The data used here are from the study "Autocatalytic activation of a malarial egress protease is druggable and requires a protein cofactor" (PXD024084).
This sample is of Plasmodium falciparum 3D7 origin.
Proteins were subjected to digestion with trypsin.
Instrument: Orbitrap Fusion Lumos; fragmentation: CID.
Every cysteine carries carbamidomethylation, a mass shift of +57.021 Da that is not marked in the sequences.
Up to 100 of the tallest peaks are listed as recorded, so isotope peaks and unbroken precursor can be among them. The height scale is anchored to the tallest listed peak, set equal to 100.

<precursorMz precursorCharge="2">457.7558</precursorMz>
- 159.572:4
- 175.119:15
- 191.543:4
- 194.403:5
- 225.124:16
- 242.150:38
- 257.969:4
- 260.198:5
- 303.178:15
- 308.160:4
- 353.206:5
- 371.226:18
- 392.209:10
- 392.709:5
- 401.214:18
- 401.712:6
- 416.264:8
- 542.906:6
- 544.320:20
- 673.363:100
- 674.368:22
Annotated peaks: 175.12 -> y1, 225.12 -> b2-NH3, 242.15 -> b2, 303.18 -> y2, 392.21 -> y6-H2O++, 392.71 -> y6-H2O++ iso1, 401.21 -> y6++, 401.71 -> y6++ iso1, 416.26 -> y3, 544.32 -> y4, 673.36 -> y5, 674.37 -> y5 iso1
Rank 1: LQEQLQR 99%
PTMs: none
Chemical formula: C38H67N13O13
Calculated mass: 913.4981 Da
Precursor mass error: -1.2 ppm
Intensity explained: 83%
Backbone bonds with an ion: 6 of 6
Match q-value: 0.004
From protein: Ring-exported protein 1 (PF3D7_0935900, Q8I2G1)
Observed mass: 913.497 Da